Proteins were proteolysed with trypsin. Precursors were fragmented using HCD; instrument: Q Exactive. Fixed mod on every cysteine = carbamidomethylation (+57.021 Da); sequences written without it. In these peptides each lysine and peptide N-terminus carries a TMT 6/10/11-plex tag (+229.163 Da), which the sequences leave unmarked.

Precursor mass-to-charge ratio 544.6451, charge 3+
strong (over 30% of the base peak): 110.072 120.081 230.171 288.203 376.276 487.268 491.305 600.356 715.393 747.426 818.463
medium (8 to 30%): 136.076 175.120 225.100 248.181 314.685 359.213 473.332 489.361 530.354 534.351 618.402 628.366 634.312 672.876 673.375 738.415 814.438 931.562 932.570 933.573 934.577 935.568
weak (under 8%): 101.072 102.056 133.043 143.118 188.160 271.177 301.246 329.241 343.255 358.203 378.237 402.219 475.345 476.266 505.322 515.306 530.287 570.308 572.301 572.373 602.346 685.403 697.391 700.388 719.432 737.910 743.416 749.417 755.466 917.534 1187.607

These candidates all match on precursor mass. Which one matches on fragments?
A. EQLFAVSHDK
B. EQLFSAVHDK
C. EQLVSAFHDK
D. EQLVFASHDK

Candidate A, EQLFAVSHDK.

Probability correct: 99%
Ions assigned: 376.276: y1; 491.305: y2; 628.366: y3; 314.685: y3(2+); 715.393: y4; 358.203: y4(2+); 359.213: b1; 487.268: b2; 600.356: b3; 747.426: b4; 818.463: b5; 917.534: b6; 697.391: y4-H2O; 719.432: a4; 225.100: int SH; 101.072: immonium Q; 102.056: immonium E; 110.072: immonium H; 120.081: immonium F; 230.171: tag ion